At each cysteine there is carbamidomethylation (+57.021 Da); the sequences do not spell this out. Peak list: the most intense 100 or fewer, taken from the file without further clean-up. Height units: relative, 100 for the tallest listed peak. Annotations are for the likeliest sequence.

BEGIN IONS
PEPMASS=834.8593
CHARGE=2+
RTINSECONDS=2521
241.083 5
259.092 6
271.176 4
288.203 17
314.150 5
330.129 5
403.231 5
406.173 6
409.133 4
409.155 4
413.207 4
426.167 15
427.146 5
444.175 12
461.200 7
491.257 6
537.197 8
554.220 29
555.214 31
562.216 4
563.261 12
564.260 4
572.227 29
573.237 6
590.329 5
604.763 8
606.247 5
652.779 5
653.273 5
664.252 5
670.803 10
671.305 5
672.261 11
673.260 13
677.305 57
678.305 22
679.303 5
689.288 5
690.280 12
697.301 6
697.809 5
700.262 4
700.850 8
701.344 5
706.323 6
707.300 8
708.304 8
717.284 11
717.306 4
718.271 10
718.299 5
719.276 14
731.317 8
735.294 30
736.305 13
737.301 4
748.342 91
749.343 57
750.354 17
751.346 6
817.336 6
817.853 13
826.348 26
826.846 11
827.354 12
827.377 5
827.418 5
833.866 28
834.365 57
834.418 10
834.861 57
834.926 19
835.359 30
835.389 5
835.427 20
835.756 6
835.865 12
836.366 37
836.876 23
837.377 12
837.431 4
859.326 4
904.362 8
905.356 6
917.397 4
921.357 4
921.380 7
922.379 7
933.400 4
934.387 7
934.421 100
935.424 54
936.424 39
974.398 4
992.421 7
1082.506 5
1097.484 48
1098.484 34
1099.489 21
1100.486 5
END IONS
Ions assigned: y2 (288.203), y3 (403.231), y4 (563.261), y5 (677.305), y6 (748.342), y7 (934.421), y8 (1097.484), b2 (259.092), b3 (330.129), b4 (444.175), b5 (572.227), b6 (735.294), b7 (921.380), b8 (992.421), y2-NH3 (271.176), y6-NH3 (731.317), y7-NH3 (917.397), y9-NH3(2+) (604.763), y11-NH3(2+) (697.301), b2-H2O (241.083), b4-H2O (426.167), b4-NH3 (427.146), b5-H2O (554.220), b5-NH3 (555.214), b6-H2O (717.284), b6-NH3 (718.271), b7-NH3 (904.362), b8-H2O (974.398), a6 (707.300), parent-NH3(2+) (826.348), parent(2+) (834.861), NQY internal (406.173), y4+i (564.260), y5+i (678.305), y5+2i (679.303), y11-NH3(2+)+i (697.809), y6+i (749.343), parent-NH3(2+)+i (826.846), parent-NH3(2+)+2i (827.354), parent(2+)+i (835.359), b7+i (922.379), y7+i (935.424), y7+2i (936.424), y8+i (1098.484), y8+2i (1099.489), y8+3i (1100.486)
Leading candidate: EEANQYWANCDIR
Confidence: 0.99
PTMs: only the fixed ones | Intensity explained: 66% | Backbone bonds with an ion: 10 of 12 | Protein match: Gamma-glutamyltranspeptidase 1 (JYZ213_LOCUS21592, A0A818V7N8) | Location: 588-600

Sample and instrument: The sample was sourced from Adineta vaga. Sample conditions: material: whole animal soluble protein extract. Protease used: trypsin. The mass spectrometer was timsTOF Pro.